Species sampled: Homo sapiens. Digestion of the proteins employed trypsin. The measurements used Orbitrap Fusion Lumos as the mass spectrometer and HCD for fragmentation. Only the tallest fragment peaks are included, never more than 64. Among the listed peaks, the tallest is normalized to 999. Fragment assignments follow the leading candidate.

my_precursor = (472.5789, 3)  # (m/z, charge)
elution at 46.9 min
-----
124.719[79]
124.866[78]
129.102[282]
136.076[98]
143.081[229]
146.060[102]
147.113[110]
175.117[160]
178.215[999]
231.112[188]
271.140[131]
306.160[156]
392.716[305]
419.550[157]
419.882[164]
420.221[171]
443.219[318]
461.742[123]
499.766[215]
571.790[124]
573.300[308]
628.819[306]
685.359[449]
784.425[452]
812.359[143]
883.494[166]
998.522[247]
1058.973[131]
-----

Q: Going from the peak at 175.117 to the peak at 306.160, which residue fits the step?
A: A difference of 131.043 is observed; it matches methionine (M), residue mass 131.040.

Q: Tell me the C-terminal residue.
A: R, that is, arginine.

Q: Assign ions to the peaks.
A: 175.117 -> y1; 306.160 -> y2; 443.219 -> y3; 685.359 -> y4; 784.425 -> y5; 392.716 -> y5++; 883.494 -> y6; 998.522 -> y7; 499.766 -> y7++; 573.300 -> y8++; 143.081 -> b2; 271.140 -> b3; 628.819 -> y9-NH3++

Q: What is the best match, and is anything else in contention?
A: AAQFDVVK[GG]HMR
Assignment confidence: high